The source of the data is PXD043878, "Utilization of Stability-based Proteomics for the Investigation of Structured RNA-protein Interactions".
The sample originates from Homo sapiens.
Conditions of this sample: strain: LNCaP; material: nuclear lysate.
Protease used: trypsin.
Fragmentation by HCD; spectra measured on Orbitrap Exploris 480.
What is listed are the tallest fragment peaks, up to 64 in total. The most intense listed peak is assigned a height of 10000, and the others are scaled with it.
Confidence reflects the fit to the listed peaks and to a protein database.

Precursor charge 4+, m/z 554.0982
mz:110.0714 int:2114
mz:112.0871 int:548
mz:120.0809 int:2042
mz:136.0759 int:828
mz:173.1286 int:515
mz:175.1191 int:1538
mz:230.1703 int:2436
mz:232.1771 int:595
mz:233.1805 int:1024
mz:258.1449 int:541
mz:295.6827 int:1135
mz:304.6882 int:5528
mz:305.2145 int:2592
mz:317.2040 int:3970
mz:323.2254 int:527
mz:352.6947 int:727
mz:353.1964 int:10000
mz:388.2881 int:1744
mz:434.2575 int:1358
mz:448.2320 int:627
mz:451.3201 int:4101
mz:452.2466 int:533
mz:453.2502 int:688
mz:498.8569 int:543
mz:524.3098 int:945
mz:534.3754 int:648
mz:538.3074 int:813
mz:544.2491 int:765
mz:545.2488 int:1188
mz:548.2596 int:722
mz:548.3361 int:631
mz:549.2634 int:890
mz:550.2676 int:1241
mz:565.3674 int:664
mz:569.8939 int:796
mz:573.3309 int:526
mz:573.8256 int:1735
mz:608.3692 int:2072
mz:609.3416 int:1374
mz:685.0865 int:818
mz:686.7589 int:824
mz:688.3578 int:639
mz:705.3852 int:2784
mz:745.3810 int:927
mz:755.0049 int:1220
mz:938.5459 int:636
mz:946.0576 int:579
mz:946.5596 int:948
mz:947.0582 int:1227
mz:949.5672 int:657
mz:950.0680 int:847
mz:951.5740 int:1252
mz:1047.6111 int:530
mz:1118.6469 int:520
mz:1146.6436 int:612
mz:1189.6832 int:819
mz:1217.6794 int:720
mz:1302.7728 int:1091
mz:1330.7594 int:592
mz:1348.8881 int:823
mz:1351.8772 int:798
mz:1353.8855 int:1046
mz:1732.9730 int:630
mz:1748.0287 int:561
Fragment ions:
- 451.32: y(1)+ +K[TMTpro]
- 498.86: y(3)++ +LK[TMTpro]
- 534.38: y(4)++ +A
- 569.89: y(5)++ +A
- 755.00: y(9)++
- 434.26: b(1)+ +[TMTpro]-E
- 295.68: b(2)++ +R
- 705.39: b(3)+ +N[Deamidated]
- 353.20: b(3)++
- 538.31: b(7)++
- 1146.64: b(8)+ +A
- 573.83: b(8)++
- 1217.68: b(9)+ +A
- 609.34: b(9)++
- 1330.76: b(10)+ +L
- 573.33: b(2)-NH3+
- 688.36: b(3)-NH3+
- 745.38: b(4)-NH3+
- 1118.65: a(8)+
- 1189.68: a(9)+
- 1302.77: a(10)+
- 258.14: int(GLS)
- 112.09: imm. R-NH3
- 305.21: whole tag
Putative peptide: [TMTpro]-ERN[Deamidated]GLSLAALK[TMTpro]K[TMTpro]
Est. probability: 99%
Also possible: nothing close
Mods: a TMTpro tag on the N-terminus, deamidation on N3, a TMTpro tag on K11 and a TMTpro tag on K12 | Formula: C80[13C]21H176N20[15N]6O27 | Precursor error: -4.0 ppm | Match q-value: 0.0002 | Protein's organism: Homo sapiens